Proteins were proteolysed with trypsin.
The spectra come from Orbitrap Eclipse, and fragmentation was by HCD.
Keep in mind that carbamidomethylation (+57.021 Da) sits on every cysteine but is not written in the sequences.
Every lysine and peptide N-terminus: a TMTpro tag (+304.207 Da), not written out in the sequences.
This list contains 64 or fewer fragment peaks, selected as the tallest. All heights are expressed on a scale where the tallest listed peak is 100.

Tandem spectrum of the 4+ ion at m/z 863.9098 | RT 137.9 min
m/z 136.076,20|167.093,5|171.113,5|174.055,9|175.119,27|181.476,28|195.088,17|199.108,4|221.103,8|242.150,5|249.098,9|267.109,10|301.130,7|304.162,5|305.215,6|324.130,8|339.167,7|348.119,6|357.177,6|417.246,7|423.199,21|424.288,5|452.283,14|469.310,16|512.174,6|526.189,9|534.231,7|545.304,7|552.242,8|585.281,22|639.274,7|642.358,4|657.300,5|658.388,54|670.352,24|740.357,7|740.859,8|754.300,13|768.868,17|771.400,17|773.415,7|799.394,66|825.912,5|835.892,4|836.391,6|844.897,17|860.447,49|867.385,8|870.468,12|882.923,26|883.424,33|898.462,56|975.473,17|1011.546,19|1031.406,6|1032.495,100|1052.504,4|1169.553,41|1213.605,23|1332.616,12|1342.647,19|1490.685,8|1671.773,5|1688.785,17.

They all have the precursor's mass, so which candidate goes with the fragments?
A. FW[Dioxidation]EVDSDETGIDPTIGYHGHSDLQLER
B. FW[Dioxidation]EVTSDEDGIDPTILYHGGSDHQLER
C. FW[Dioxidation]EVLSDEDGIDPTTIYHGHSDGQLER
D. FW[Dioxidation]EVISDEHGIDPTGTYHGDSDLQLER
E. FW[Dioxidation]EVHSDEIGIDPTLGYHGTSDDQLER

D - FW[Dioxidation]EVISDEHGIDPTGTYHGDSDLQLER.

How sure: 0.90
Identified fragments: 136.08 is imm Y | 167.09 is int HG-CO | 171.11 is int GI | 175.12 is y1 | 195.09 is int HG | 199.11 is int PT | 242.15 is int LQ | 249.10 is int EH-H2O | 267.11 is int EH | 301.13 is int YH | 304.16 is y2 | 305.22 is intact tag | 324.13 is int EHG | 348.12 is int W[Dioxidation]E | 357.18 is int DLQ | 417.25 is y3 | 423.20 is int HGID | 424.29 is a1 | 452.28 is b1 | 545.30 is y4 | 585.28 is y10^2 | 642.36 is a2 | 657.30 is int PTGTYH | 658.39 is y5 | 670.35 is b2 | 740.36 is b9^2 | 740.86 is b9^2 iso1 | 768.87 is b10^2 | 771.40 is a3 | 773.42 is y6 | 799.39 is b3 | 835.89 is y15-H2O^2 | 836.39 is y15-NH3^2 | 844.90 is y15^2 | 860.45 is y7 | 870.47 is a4 | 882.92 is b12^2 | 883.42 is b12^2 iso1 | 898.46 is b4 | 975.47 is y8 | 1011.55 is b5 | 1032.50 is y9 | 1169.55 is y10 | 1213.61 is b7 | 1332.62 is y11 | 1342.65 is b8 | 1490.69 is y13 | 1671.77 is y15-NH3 | 1688.79 is y15